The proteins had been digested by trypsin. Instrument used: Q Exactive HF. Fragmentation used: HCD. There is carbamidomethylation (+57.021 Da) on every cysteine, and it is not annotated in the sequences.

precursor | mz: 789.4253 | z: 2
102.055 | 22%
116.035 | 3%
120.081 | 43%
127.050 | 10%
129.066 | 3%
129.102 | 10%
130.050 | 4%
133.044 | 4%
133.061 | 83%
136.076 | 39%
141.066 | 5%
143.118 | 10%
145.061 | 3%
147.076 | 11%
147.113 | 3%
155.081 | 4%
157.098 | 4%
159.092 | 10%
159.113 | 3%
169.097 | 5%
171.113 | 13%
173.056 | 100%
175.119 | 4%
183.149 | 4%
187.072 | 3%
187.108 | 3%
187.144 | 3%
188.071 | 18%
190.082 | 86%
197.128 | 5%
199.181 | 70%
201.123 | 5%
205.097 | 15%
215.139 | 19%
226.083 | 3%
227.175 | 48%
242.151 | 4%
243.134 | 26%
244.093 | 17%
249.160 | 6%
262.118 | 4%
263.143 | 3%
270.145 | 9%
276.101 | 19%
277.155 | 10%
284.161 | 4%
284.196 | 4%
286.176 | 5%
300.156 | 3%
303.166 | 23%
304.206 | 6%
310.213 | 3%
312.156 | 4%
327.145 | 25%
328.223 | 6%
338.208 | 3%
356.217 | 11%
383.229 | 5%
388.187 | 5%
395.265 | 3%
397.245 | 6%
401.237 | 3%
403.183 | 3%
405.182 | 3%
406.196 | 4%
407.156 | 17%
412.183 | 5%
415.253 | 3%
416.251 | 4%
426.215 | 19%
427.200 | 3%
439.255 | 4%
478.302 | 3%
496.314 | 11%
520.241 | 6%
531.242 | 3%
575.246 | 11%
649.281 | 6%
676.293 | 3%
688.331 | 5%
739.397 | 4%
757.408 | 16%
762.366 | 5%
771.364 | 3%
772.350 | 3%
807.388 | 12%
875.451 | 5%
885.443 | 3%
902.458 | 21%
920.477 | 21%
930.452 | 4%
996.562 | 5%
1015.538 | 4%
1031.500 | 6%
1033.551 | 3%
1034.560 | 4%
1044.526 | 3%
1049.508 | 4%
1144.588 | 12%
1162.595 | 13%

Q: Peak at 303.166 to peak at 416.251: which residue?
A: The gap equals 113.085 and corresponds to leucine or isoleucine (L/I), which has a residue mass of 113.084.

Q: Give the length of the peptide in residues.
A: Length: 14 residues.

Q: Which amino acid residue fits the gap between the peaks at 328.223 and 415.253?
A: The difference is 87.030, which corresponds to serine (S), residue mass 87.032.

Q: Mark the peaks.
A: 133.061 is y1; 190.082 is y2; 303.166 is y3; 416.251 is y4; 227.175 is b2; 328.223 is b3; 415.253 is b4; 757.408 is b7; 920.477 is b8; 1033.551 is b9; 1162.595 is b10; 116.035 is y1-NH3; 173.056 is y2-NH3; 310.213 is b3-H2O; 397.245 is b4-H2O; 496.314 is b5-H2O; 739.397 is b7-H2O; 902.458 is b8-H2O; 1015.538 is b9-H2O; 1144.588 is b10-H2O; 199.181 is a2; 143.118 is internal IG-CO; 159.113 is internal SV-CO; 169.097 is internal SV-H2O; 171.113 is internal IG; 187.108 is internal SV; 187.144 is internal LT-CO; 197.128 is internal LT-H2O; 215.139 is internal LT; 243.134 is internal LE; 244.093 is internal DQ; 249.160 is internal YL-CO; 277.155 is internal YL; 284.196 is internal LIG; 338.208 is internal LEL-H2O; 356.217 is internal LEL; 388.187 is internal YLE-H2O; 401.237 is internal LTSV; 403.183 is internal TSVD; 406.196 is internal YLE; 407.156 is internal DQY; 520.241 is internal DQYL; 102.055 is immonium E; 136.076 is immonium Y; 1034.560 is b9 M+1

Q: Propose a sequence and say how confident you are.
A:
1) ILTSVDQYLELIGN, 0.99

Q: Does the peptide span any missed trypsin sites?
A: There are none.